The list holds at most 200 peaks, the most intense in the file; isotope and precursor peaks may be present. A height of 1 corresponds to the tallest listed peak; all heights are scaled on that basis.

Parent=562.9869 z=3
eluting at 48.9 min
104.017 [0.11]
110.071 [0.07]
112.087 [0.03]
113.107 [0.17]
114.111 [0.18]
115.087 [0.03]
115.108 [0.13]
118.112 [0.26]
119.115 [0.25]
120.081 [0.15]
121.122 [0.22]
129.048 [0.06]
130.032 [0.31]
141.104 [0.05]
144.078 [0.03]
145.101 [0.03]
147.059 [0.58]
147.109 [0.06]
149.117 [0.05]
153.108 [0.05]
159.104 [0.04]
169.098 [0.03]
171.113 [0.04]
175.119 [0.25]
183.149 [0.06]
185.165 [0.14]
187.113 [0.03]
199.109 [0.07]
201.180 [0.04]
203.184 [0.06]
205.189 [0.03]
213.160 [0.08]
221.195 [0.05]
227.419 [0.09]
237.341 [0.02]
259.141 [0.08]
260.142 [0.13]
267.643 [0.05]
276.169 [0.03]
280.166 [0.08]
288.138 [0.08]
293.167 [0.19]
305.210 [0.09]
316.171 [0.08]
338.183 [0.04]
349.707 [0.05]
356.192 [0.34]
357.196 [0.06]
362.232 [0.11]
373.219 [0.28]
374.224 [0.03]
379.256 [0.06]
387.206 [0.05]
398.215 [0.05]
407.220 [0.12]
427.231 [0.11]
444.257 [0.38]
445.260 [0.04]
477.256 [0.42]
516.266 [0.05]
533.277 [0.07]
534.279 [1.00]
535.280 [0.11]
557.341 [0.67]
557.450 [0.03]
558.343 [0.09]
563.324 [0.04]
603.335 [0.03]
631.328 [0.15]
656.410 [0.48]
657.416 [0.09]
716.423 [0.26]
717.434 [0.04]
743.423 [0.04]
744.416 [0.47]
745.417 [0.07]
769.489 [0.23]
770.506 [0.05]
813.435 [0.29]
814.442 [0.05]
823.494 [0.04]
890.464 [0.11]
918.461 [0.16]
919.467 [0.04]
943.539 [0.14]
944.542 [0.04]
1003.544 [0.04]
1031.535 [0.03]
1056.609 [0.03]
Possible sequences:
* (itraq8)-GDGPIC(pam)LVLAPTR	90%
Chemical formula: C67[13C]7H127N20[15N]O21S | Monoisotopic mass: 1685.9441 Da | Cleavages seen: 12 of 12
Marked peaks: 112.087 (Imm-R-NH3), 113.107 (tag reporter), 114.111 (tag reporter), 115.108 (tag reporter), 118.112 (tag reporter), 119.115 (tag reporter), 121.122 (tag reporter), 169.098 (internal AP), 171.113 (internal PT-CO), 175.119 (y1), 185.165 (internal LV-CO), 187.113 (y3++), 199.109 (internal PT), 213.160 (internal LV), 259.141 (y2-NH3), 260.142 (internal IC(pam)-CO), 276.169 (y2), 288.138 (internal IC(pam)), 305.210 (intact tag), 356.192 (y3-NH3), 357.196 (y3-NH3 isotope), 362.232 (b1), 373.219 (y3), 374.224 (y3 isotope), 387.206 (internal C(pam)LV), 427.231 (y4-NH3), 444.257 (y4), 445.260 (y4 isotope), 477.256 (b2), 516.266 (b3-H2O), 534.279 (b3), 535.280 (b3 isotope), 557.341 (y5), 558.343 (y5 isotope), 603.335 (a4), 631.328 (b4), 656.410 (y6), 657.416 (y6 isotope), 716.423 (a5), 744.416 (b5), 745.417 (b5 isotope), 769.489 (y7), 890.464 (a6), 918.461 (b6), 919.467 (b6 isotope), 943.539 (y8), 944.542 (y8 isotope), 1003.544 (a7), 1031.535 (b7), 1056.609 (y9)

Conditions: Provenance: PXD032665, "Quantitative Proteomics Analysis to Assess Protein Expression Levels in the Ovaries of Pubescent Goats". The sample is from Capra hircus. Recorded for this sample: strain: Anhui white goat; material: ovary; itraq mix: prepubertal and pubertal ovaries. Protease for the digest: trypsin. What were the spectra measured on? Q Exactive HF.